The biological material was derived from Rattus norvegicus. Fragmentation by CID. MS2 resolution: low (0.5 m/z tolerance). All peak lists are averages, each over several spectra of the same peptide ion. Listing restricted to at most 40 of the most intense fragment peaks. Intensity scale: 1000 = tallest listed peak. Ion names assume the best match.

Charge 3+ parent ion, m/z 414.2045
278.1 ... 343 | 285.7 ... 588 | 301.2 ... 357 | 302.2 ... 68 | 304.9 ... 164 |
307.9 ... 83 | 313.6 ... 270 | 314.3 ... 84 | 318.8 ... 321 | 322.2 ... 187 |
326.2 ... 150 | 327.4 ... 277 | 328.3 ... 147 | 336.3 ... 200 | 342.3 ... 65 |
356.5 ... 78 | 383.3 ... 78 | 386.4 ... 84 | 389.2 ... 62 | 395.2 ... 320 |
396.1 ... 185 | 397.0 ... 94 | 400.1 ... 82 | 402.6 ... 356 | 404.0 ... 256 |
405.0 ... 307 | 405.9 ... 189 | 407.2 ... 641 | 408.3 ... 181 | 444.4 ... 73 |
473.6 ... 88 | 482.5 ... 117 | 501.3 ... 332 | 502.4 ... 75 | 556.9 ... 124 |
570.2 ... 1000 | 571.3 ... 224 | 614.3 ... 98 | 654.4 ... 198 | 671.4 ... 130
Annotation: {"y(2) +CR": 278.1, "y(3) +E": 407.2, "y(4) +Y": 570.2, "y(4) 2+": 285.7, "y(5) 2+ +L": 342.3, "y(9) 2+": 556.9, "b(4)": 501.3, "b(6) +GL": 671.4, "b(6) 2+": 336.3, "b(8) 2+ +YE": 482.5, "y(3)-H2O": 389.2, "b(6)-H2O 2+": 327.4, "y(3) 13C": 408.3, "b(4) 13C": 502.4, "y(4) 13C": 571.3}
Top hit: KKDEGLYECR
ID confidence: 99%
Mods: none | Chemical formula: C52H85N15O18S | Backbone bonds with an ion: 6 of 9 | Order taken from the database: K2-E4, C9-R10